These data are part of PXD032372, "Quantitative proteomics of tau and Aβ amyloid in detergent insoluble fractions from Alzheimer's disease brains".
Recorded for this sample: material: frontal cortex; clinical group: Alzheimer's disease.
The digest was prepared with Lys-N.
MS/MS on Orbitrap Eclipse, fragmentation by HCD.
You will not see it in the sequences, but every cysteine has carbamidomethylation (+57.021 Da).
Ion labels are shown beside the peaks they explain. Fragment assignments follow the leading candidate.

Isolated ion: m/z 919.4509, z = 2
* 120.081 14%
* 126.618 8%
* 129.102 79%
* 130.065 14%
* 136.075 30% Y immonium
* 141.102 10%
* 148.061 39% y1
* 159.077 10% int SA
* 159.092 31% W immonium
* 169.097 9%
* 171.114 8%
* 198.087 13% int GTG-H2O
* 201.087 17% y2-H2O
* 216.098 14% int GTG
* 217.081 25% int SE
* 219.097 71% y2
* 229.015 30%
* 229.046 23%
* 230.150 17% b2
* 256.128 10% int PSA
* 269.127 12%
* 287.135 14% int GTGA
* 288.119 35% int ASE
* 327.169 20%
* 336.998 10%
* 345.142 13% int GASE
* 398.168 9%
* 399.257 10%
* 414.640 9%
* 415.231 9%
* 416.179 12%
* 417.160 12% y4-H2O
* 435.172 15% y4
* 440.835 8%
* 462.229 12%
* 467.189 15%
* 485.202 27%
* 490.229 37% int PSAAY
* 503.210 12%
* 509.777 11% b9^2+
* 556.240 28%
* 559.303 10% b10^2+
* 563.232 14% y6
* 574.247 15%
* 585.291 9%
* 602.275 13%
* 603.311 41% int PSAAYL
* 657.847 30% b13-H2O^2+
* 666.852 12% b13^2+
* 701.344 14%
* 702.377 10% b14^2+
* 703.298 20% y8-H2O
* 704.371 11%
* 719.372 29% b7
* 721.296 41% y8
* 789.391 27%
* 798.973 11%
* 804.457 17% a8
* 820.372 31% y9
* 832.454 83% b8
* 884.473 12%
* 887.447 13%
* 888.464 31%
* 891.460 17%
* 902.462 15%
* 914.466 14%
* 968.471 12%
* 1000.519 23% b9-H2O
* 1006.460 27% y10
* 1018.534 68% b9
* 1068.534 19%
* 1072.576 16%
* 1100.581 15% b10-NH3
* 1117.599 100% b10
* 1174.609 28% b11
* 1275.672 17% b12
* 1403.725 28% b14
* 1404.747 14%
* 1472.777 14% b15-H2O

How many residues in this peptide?
The peptide has 18 residues.

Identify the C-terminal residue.
E, glutamate.

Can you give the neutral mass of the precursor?
It is 1836.887 Da, since (m/z − 1.00728) × 2 gives that value.

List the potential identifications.
KTPSAAYLWVGTGASEAE
Posterior probability: 0.99

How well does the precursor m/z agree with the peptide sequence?
Theory gives m/z 919.4520; the error is then -1.2 ppm.

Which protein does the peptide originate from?
Gelsolin (GSN, P06396), residues 597 to 614.

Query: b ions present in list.
b2, b7, b8, b9, b10, b11, b12, b13 and b14.

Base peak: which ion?
At m/z 1117.599 the ion is b10, which denotes the first 10 residues (KTPSAAYLWV), charge 1+.